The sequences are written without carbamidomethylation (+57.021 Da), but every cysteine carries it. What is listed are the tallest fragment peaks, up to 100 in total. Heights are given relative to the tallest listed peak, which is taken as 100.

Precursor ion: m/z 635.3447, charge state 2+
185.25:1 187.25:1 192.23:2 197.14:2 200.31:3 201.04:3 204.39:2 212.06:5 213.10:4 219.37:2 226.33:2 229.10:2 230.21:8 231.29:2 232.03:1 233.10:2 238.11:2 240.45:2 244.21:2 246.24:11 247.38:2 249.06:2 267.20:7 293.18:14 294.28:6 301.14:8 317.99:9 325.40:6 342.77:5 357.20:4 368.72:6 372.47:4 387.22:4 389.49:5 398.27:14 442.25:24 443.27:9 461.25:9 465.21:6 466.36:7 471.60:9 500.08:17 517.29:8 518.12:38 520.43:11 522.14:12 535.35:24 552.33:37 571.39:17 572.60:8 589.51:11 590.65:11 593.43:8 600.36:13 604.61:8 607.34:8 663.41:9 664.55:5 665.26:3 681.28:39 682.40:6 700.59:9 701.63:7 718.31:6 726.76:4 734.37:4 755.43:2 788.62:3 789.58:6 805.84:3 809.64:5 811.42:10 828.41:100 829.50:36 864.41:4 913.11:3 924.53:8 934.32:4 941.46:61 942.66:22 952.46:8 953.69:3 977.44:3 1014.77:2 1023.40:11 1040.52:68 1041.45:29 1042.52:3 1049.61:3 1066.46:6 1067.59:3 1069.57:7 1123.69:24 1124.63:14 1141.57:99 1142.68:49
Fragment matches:
212.06: b2-H2O
230.21: b2
442.25: b4
443.27: b4 isotope
465.21: y4
552.33: y5
571.39: b5-H2O or y10++
681.28: y6
682.40: y6 isotope
718.31: b6
811.42: y7-NH3
828.41: y7
829.50: y7 isotope
924.53: a8 or y8-NH3
941.46: y8
952.46: b8
1040.52: y9
1041.45: y9 isotope
1049.61: b9-NH3
1066.46: b9
1067.59: b9 isotope
1123.69: b10
1124.63: b10 isotope
1141.57: y10
1142.68: y10 isotope
Suggested sequence: KTVIFESFNGK
Probability correct: 99%
Lower-ranked matches: none close
Molecular formula: C59H92N14O17; Monoisotopic mass: 1268.6765 Da; Error: -1.3 ppm; Explained intensity: 59%; Source protein: Teichoic acid poly(glycerol phosphate) polymerase (tagF, P13485); Protein positions: 382-392; Taxon: Bacillus subtilis; Precursor neutral mass: 1268.675 Da

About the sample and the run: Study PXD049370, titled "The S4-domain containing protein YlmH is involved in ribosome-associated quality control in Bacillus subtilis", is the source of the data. The sample analysed here came from Bacillus subtilis subsp. subtilis str. 168. Peptides were generated by digestion with trypsin. Note that the instrument was Q Exactive Plus. Fragments were measured at unit resolution, so match them within 0.5 m/z.